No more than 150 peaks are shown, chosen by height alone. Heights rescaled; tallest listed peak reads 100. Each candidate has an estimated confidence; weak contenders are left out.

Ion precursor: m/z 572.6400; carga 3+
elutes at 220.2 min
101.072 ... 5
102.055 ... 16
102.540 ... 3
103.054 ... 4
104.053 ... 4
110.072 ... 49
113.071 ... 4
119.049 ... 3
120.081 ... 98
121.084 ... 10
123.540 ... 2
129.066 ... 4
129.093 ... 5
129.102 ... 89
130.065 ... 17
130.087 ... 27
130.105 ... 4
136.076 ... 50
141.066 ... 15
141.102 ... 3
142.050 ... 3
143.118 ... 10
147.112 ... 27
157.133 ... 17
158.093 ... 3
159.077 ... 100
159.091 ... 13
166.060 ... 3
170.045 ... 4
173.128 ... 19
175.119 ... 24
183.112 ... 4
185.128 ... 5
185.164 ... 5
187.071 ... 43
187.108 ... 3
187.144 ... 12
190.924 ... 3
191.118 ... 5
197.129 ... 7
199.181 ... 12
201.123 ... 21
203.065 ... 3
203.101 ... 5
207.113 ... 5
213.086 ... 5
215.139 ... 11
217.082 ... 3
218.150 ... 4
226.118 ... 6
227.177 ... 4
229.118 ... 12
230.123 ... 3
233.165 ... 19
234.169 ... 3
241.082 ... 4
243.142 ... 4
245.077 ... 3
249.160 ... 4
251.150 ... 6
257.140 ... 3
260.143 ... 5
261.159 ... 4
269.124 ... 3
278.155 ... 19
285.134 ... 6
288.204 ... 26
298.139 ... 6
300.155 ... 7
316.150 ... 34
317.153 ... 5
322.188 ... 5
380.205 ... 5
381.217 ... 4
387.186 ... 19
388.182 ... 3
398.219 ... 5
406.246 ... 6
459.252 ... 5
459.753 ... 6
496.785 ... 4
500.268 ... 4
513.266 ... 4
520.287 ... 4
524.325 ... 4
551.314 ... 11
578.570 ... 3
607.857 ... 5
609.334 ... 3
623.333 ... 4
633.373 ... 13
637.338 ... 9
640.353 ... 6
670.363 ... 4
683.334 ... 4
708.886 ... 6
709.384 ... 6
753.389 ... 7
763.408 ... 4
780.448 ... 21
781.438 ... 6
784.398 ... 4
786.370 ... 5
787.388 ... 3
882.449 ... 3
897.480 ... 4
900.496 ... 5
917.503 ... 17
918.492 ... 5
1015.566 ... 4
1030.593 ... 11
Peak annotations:
147.112 y1 +K
278.155 y2 +M
406.246 y3 +K
520.287 y4 +N
633.373 y5 +L
780.448 y6 +F
917.503 y7 +H
459.252 y7++
1030.593 y8 +L
551.314 y9++ +A
607.857 y10++ +L
708.886 y12++ +SD
187.071 b2 +DA
300.155 b3 +L
387.186 b4 +S
129.102 y1-H2O
130.087 y1-NH3
260.143 y2-H2O
763.408 y6-NH3
159.077 a2
157.133 int. AL-CO
173.128 int. LS-CO
183.112 int. LS-H2O
185.128 int. AL
201.123 int. LS
203.065 int. SD
229.118 int. DL
233.165 int. FL-CO
243.142 int. NK
251.150 int. LH
257.140 int. HF-CO
261.159 int. FL
285.134 int. HF
298.139 int. LSD-H2O
316.150 int. LSD
322.188 int. ALH
398.219 int. LHF
104.053 immonium M
110.072 immonium H
120.081 immonium F
121.084 immonium F isotope
130.105 y1-H2O isotope
230.123 int. DL isotope
234.169 int. FL-CO isotope
317.153 int. LSD isotope
709.384 y12++ isotope
Putative IDs:
  DALSDLALHFLNKMK, 90%
PTMs: none; Formula: C77H126N20O22S; Calculated mass: 1714.9076 Da; Mass error: -5.5 ppm; Intensity explained: 65%; Cleavages seen: 13 of 14; Stretches of unproven order: D1-A2

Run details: The sample material stems from Homo sapiens. Cells stimulated with interleukin 1-beta, fractionated into cytoplasmic protein fraction, digested for bottom-up proteomics; data-dependent acquisition on a Q Exactive orbitrap, MaxQuant label-free quantification. Experimental condition: material: primary fibroblasts; treatment: interleukin 1-beta; extract: cytoplasmic fraction; method: Q Exactive, data-dependent, label-free. Protein cleavage by trypsin. Peptides were fragmented with HCD.